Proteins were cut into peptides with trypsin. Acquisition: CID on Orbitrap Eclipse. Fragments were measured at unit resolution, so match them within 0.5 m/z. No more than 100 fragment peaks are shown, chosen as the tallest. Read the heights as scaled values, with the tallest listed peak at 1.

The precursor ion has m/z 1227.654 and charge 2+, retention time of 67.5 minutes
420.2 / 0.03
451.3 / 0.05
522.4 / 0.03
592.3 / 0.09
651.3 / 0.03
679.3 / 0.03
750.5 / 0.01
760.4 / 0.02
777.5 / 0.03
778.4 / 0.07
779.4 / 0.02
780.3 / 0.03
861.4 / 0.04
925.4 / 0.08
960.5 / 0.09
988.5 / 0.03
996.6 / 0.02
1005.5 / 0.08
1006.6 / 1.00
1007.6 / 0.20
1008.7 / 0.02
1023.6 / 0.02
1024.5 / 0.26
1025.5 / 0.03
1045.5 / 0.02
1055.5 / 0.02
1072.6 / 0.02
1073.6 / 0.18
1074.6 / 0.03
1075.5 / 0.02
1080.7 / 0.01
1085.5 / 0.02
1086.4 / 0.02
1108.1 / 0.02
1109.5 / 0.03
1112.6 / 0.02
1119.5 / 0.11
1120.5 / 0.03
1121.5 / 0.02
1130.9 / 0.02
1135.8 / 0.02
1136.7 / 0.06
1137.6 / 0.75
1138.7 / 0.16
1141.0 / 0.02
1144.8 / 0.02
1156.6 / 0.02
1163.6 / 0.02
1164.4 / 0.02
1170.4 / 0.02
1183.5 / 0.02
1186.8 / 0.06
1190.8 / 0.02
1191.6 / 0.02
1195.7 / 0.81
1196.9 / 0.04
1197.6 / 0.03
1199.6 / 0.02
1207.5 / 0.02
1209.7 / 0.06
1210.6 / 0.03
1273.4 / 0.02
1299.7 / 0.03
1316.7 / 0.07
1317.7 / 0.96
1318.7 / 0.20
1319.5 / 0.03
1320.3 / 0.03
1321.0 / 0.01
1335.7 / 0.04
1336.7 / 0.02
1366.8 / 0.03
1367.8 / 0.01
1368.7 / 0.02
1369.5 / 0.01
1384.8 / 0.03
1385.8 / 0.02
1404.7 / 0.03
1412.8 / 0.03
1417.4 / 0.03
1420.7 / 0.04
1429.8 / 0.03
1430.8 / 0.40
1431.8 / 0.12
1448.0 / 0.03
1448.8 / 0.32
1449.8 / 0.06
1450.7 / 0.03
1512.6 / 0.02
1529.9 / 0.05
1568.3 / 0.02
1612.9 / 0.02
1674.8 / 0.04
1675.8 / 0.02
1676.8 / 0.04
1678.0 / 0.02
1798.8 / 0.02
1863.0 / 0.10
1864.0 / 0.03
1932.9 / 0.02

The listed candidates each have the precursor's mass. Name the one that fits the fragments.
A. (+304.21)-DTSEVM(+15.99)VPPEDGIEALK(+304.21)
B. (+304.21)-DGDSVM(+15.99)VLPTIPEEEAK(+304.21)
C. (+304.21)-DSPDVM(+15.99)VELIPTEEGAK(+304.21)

B.

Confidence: confident
Matched peaks: [(420.2, "b_1"), (451.3, "y_1"), (522.4, "y_2"), (592.3, "b_3"), (679.3, "b_4"), (778.4, "b_5"), (779.4, "b_5 M+1"), (780.3, "y_4"), (925.4, "b_6"), (988.5, "y_6-H2O"), (996.6, "a_7"), (1006.6, "y_6"), (1007.6, "y_6 M+1"), (1024.5, "b_7"), (1025.5, "b_7 M+1"), (1109.5, "a_8"), (1119.5, "y_7 or b_8-H2O"), (1137.6, "b_8"), (1138.7, "b_8 M+1"), (1299.7, "y_9-H2O"), (1317.7, "y_9"), (1318.7, "y_9 M+1"), (1335.7, "b_10"), (1336.7, "b_10 M+1"), (1412.8, "y_10-H2O"), (1420.7, "a_11"), (1430.8, "y_10"), (1431.8, "y_10 M+1"), (1448.8, "b_11"), (1449.8, "b_11 M+1"), (1529.9, "y_11"), (1674.8, "b_13"), (1675.8, "b_13 M+1"), (1676.8, "y_12"), (1678.0, "y_12 M+1"), (1863.0, "y_14"), (1864.0, "y_14 M+1")]